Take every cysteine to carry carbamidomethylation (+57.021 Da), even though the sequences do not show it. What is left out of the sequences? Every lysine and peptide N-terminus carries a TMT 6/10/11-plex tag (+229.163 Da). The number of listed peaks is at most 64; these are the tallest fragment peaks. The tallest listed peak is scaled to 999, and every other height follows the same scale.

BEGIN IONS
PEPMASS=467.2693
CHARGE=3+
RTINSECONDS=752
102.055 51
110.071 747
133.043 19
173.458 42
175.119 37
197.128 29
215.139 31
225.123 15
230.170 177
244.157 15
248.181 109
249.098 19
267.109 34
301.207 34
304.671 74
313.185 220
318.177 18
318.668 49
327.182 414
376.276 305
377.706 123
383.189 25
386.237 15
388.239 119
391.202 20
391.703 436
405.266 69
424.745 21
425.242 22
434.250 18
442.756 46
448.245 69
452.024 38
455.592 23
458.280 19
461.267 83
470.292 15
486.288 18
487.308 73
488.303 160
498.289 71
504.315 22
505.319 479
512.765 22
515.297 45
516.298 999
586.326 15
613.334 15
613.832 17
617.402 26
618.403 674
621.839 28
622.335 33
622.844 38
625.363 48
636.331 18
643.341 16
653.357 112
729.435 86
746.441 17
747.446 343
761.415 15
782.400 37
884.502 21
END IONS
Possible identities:
1. ASQHELEK, confident, 99%
Formula: C55[13C]8H104N14[15N]2O19; Calculated mass: 1398.7873 Da; Precursor mass error: -0.9 ppm; Matched intensity: 82%; Bond coverage: 7 of 7; From protein: Tektin-3 (TEKT3, Q9BXF9); Taxon: Homo sapiens; Order not shown by the fragments: none
Fragment annotation:
376.276  y1
505.319  y2
618.403  y3
747.446  y4
884.502  y5
442.756  y5 2+
301.207  b1
388.239  b2
516.298  b3
653.357  b4
327.182  b4 2+
782.400  b5
391.703  b5 2+
448.245  b6 2+
512.765  b7 2+
487.308  y2-H2O
244.157  y2-H2O 2+
729.435  y4-H2O
498.289  b3-H2O
636.331  b4-NH3
318.177  b4-H2O 2+
318.668  b4-NH3 2+
383.189  b5-NH3 2+
488.303  a3
625.363  a4
461.267  p-H2O 3+
249.098  int HE-H2O
267.109  int HE
102.055  immonium E
110.071  immonium H
230.170  cleaved tag

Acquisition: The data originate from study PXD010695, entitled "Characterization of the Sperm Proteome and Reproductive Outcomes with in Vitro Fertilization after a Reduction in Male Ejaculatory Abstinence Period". The sample material stems from Homo sapiens. The study asks why semen from a short ejaculatory abstinence gives better sperm quality and IVF outcomes. Normal men gave a semen sample after 3–7 days of abstinence and a second one after 1–3 hours, and sperm proteomes and protein lysine modifications were compared between the two abstinence periods. Experimental condition: material: sperm from semen; clinical group: normal. Enzyme used for proteolysis: trypsin. Instrument = Orbitrap Fusion; fragmentation = HCD.